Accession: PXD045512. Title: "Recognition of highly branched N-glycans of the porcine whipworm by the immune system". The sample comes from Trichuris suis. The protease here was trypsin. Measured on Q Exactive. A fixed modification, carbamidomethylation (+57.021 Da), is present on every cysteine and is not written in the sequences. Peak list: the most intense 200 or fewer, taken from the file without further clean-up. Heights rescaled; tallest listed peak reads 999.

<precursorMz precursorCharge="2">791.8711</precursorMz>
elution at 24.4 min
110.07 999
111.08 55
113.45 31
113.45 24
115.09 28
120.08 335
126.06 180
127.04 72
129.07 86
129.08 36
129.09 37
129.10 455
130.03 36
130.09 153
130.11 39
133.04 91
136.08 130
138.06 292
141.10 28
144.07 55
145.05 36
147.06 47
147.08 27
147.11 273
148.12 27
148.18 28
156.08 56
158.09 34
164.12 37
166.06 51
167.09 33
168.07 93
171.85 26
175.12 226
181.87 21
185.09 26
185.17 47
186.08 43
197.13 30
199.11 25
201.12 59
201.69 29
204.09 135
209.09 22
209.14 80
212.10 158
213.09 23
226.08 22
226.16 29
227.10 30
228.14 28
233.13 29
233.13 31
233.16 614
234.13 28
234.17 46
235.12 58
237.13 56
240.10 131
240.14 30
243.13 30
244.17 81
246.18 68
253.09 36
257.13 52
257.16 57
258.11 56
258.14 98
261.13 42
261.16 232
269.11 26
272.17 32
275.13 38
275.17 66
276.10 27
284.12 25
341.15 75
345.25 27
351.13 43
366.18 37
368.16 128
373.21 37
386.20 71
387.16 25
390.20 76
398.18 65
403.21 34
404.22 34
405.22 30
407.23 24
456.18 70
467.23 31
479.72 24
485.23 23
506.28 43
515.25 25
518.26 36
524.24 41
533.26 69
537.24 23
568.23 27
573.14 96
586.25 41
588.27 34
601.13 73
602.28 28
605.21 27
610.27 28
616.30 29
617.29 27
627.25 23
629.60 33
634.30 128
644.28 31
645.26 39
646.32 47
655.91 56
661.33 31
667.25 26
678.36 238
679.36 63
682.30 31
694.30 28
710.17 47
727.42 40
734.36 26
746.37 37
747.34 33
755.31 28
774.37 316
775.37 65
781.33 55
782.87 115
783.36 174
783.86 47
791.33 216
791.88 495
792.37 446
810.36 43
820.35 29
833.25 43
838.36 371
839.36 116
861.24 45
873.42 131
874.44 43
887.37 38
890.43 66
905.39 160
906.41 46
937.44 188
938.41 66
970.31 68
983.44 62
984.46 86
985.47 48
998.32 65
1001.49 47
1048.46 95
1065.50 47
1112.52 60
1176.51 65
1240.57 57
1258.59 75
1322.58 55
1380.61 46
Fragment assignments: [(147.11, "y1"), (275.17, "y2"), (533.26, "y4"), (634.30, "y5"), (781.33, "y6"), (838.36, "y7"), (937.44, "y8"), (1065.50, "y9"), (1322.58, "y11"), (261.16, "b2"), (390.20, "b3"), (518.26, "b4"), (646.32, "b5"), (129.10, "y1-H2O"), (130.09, "y1-NH3"), (257.16, "y2-H2O"), (258.14, "y2-NH3"), (386.20, "y3-H2O"), (515.25, "y4-H2O"), (616.30, "y5-H2O"), (617.29, "y5-NH3"), (774.37, "y7-CH4SO"), (820.35, "y7-H2O"), (1001.49, "y9-CH4SO"), (1048.46, "y9-NH3"), (524.24, "y9-H2O 2+"), (1176.51, "y10-NH3"), (588.27, "y10-H2O 2+"), (1258.59, "y11-CH4SO"), (233.16, "a2"), (782.87, "p-H2O 2+"), (783.36, "p-NH3 2+"), (791.88, "p 2+"), (485.23, "internal-EQQV"), (120.08, "imm(F)"), (130.11, "y1-H2O isotope"), (148.12, "y1 isotope"), (234.17, "a2 isotope"), (775.37, "y7-CH4SO isotope"), (783.86, "p-NH3 2+ isotope"), (792.37, "p 2+ isotope"), (839.36, "y7 isotope")]
Potential peptides:
* FIEQQVGM[+15.9949]TEEQK | 0.99
Modified residues: oxidation on M8; Theoretical neutral mass: 1581.7345 Da; Precursor mass error: -4.3 ppm; Intensity explained: 43%; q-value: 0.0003; Source protein: Globin domain-containing protein (M513_01110, A0A085MKY1); Protein positions: 131-143; Organism: Trichuris suis; Order not shown by the fragments: F1-I2